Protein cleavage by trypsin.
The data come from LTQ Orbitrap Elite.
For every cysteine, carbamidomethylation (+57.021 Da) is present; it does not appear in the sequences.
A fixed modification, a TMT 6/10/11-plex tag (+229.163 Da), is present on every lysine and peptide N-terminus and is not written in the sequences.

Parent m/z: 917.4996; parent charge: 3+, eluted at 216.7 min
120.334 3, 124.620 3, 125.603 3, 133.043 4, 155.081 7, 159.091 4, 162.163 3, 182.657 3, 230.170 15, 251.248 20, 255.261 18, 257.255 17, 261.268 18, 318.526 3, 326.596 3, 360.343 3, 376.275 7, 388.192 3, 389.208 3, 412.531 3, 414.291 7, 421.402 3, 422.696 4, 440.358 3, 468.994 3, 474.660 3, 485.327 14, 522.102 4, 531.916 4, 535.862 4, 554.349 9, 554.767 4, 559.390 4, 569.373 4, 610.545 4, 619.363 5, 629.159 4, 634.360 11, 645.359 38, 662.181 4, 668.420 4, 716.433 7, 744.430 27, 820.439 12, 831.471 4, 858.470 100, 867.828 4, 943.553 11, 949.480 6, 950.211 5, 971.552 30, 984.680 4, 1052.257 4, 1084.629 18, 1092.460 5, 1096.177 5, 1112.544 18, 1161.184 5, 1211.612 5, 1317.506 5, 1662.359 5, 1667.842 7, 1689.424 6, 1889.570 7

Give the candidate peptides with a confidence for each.
1) LAACVNIIPGITSVYEWEEK: 0.99

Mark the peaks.
immonium C(cam): 133.043
PG internal: 155.081
immonium W: 159.091
tag ion: 230.170
y1+: 376.275
b2+: 414.291
b3+: 485.327
y3+: 634.360
b4+: 645.359
a5+: 716.433
b5+: 744.430
y4+: 820.439
b6+: 858.470
a7+: 943.553
y5+: 949.480
b7+: 971.552
b8+: 1084.629
y6+: 1112.544
y7+: 1211.612

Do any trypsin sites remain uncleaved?
No missed sites.

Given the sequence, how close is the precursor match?
Using the theoretical m/z of 917.4995, one obtains an error of +0.1 ppm.

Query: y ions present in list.
y1, y3, y4, y5, y6 and y7.

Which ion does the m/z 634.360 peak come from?
The ion observed at m/z 634.360 is y3+. It represents the last 3 residues (EEK), charge 1+.